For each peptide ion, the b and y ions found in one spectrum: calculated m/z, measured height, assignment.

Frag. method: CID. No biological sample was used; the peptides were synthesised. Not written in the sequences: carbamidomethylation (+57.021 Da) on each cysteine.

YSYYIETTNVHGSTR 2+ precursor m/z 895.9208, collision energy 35
251.103 0.4% (b2), 276.167 1.4% (y2), 363.199 3.8% (y3), 385.699 0.3% (y7^2+), 414.166 8.0% (b3), 420.220 25.5% (y4), 436.223 0.1% (y8^2+), 551.268 0.8% (y10^2+), 557.279 46.0% (y5), 577.229 7.4% (b4),
607.810 4.6% (y11^2+), 656.347 19.7% (y6), 686.314 0.3% (b11^2+), 689.341 18.9% (y12^2+), 690.313 6.6% (b5), 714.825 0.8% (b12^2+), 758.341 0.8% (b13^2+), 770.390 51.3% (y7), 770.873 51.3% (y13^2+), 808.865 1.2% (b14^2+),
814.389 7.7% (y14^2+), 819.356 7.1% (b6), 871.438 31.8% (y8), 920.404 0.9% (b7), 972.486 66.6% (y9), 1021.451 1.6% (b8), 1101.528 100.0% (y10), 1135.494 1.7% (b9), 1214.612 43.1% (y11), 1234.563 15.5% (b10),
1371.622 30.1% (b11), 1377.676 8.9% (y12), 1428.643 7.5% (b12), 1515.675 5.0% (b13), 1540.739 1.7% (y13), 1616.723 4.0% (b14), 1627.771 0.1% (y14)

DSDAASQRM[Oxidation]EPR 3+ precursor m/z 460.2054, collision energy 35
175.119 8.4% (y1), 201.111 0.1% (y3^2+), 203.066 13.8% (b2), 272.172 11.6% (y2), 318.093 8.2% (b3), 352.679 7.0% (y5^2+), 389.130 9.0% (b4), 401.214 0.8% (y3), 416.183 1.9% (b8^2+), 416.708 8.5% (y6^2+),
460.167 0.3% (b5), 460.224 0.3% (y7^2+), 489.701 0.6% (b9^2+), 495.743 100.0% (y8^2+), 531.261 40.9% (y9^2+), 547.199 0.9% (b6), 548.250 1.7% (y4), 554.222 2.4% (b10^2+), 588.775 88.2% (y10^2+), 632.291 3.9% (y11^2+),
675.258 0.2% (b7), 704.351 0.1% (y5), 831.359 0.1% (b8), 1107.437 0.1% (b10)

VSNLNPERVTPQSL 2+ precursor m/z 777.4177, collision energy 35
301.151 1.5% (b3), 347.193 1.0% (y3), 414.235 3.6% (b4), 444.245 52.8% (y4), 455.741 0.1% (b8^2+), 465.256 0.3% (y8^2+), 505.275 0.1% (b9^2+), 528.278 9.6% (b5), 545.293 12.6% (y5), 555.799 0.9% (b10^2+),
570.804 0.2% (y10^2+), 604.325 1.6% (b11^2+), 625.330 0.4% (b6), 627.346 0.9% (y11^2+), 644.361 2.3% (y6), 668.354 15.4% (b12^2+), 684.367 2.5% (y12^2+), 711.870 17.6% (b13^2+), 727.884 0.9% (y13^2+), 754.373 2.2% (b7),
800.462 2.4% (y7), 910.474 5.0% (b8), 929.505 1.0% (y8), 1009.543 19.5% (b9), 1026.558 34.7% (y9), 1110.590 100.0% (b10), 1140.601 11.1% (y10), 1207.643 0.3% (b11), 1253.685 1.2% (y11), 1335.702 0.7% (b12),
1367.728 0.1% (y12), 1422.734 0.1% (b13), 1454.760 0.1% (y13)

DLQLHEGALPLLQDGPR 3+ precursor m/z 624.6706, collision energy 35
175.119 0.1% (y1), 229.118 0.5% (b2), 272.172 3.4% (y2), 286.643 0.9% (y5^2+), 304.164 0.1% (b5^2+), 329.193 8.6% (y3), 343.185 2.1% (y6^2+), 357.177 0.5% (b3), 368.685 0.2% (b6^2+), 397.196 0.3% (b7^2+),
399.727 0.1% (y7^2+), 432.714 3.7% (b8^2+), 444.220 9.1% (y4), 448.253 100.0% (y8^2+), 470.261 0.4% (b4), 489.256 30.8% (b9^2+), 504.795 4.7% (y9^2+), 537.783 11.1% (b10^2+), 540.314 0.6% (y10^2+), 572.279 20.1% (y5),
594.325 21.1% (b11^2+), 607.320 2.1% (b5), 633.346 0.2% (y12^2+), 650.867 13.5% (b12^2+), 685.363 12.7% (y6), 701.875 1.2% (y13^2+), 714.896 10.4% (b13^2+), 736.362 0.7% (b6), 758.418 10.7% (y14^2+), 772.409 8.5% (b14^2+),
793.384 1.7% (b7), 798.447 4.0% (y7), 800.920 12.7% (b15^2+), 822.447 2.4% (y15^2+), 849.446 1.0% (b16^2+), 864.421 12.0% (b8), 895.500 26.8% (y8), 977.505 39.2% (b9), 1008.584 0.5% (y9), 1074.558 0.1% (b10),
1079.621 0.1% (y10), 1136.642 0.1% (y11), 1187.642 2.5% (b11), 1265.685 0.1% (y12), 1300.726 0.7% (b12)

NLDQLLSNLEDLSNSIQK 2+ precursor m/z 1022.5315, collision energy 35
343.161 1.2% (b3), 388.255 3.9% (y3), 471.220 5.4% (b4), 475.287 11.1% (y4), 584.304 15.7% (b5), 589.330 20.7% (y5), 630.825 0.3% (y11^2+), 674.341 0.2% (y12^2+), 676.362 56.3% (y6), 697.388 24.1% (b6),
730.883 0.9% (y13^2+), 784.420 10.1% (b7), 787.425 1.9% (y14^2+), 789.446 36.3% (y7), 851.455 10.2% (y15^2+), 898.463 6.8% (b8), 904.473 51.1% (y8), 908.968 11.9% (y16^2+), 965.510 4.1% (y17^2+), 1011.547 17.6% (b9),
1033.516 40.9% (y9), 1140.589 15.5% (b10), 1146.600 34.5% (y10), 1255.616 17.0% (b11), 1260.643 53.0% (y11), 1347.675 100.0% (y12), 1368.701 20.7% (b12), 1455.733 9.7% (b13), 1460.759 48.3% (y13), 1569.776 7.3% (b14),
1573.843 13.9% (y14), 1656.807 4.9% (b15), 1701.902 2.1% (y15), 1769.892 6.0% (b16), 1816.929 2.3% (y16), 1897.950 5.5% (b17)

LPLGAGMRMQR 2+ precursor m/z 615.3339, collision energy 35
175.119 6.9% (y1), 211.144 29.2% (b2), 303.178 9.0% (y2), 324.228 13.5% (b3), 361.183 2.5% (y5^2+), 381.250 6.6% (b4), 389.694 5.2% (y6^2+), 398.729 10.7% (b8^2+), 425.213 11.1% (y7^2+), 434.218 23.0% (y3),
452.287 8.3% (b5), 453.723 32.6% (y8^2+), 464.249 1.9% (b9^2+), 509.308 6.7% (b6), 510.266 34.5% (y9^2+), 558.792 100.0% (y10^2+), 590.319 5.8% (y4), 640.349 3.3% (b7), 721.360 4.1% (y5), 778.381 11.1% (y6),
796.450 21.7% (b8), 849.418 3.7% (y7), 906.440 13.8% (y8), 927.490 12.4% (b9), 1019.524 8.1% (y9), 1055.549 69.6% (b10), 1116.577 1.7% (y10)

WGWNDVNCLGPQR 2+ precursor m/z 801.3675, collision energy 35
244.108 2.5% (b2), 303.178 1.1% (y2), 400.230 31.5% (y3), 430.187 8.8% (b3), 457.252 100.0% (y4), 472.243 0.2% (y8^2+), 544.230 7.3% (b4), 570.336 31.3% (y5), 586.777 1.3% (y10^2+), 659.257 17.8% (b5),
679.817 27.8% (y11^2+), 708.328 4.6% (y12^2+), 730.366 44.6% (y6), 758.326 12.8% (b6), 844.409 97.1% (y7), 872.369 7.2% (b7), 943.478 43.2% (y8), 1032.399 4.6% (b8), 1058.505 33.6% (y9), 1145.483 15.5% (b9),
1172.548 42.3% (y10), 1202.505 10.5% (b10), 1299.557 0.4% (b11), 1358.627 2.7% (y11), 1415.648 3.6% (y12), 1427.616 6.1% (b12)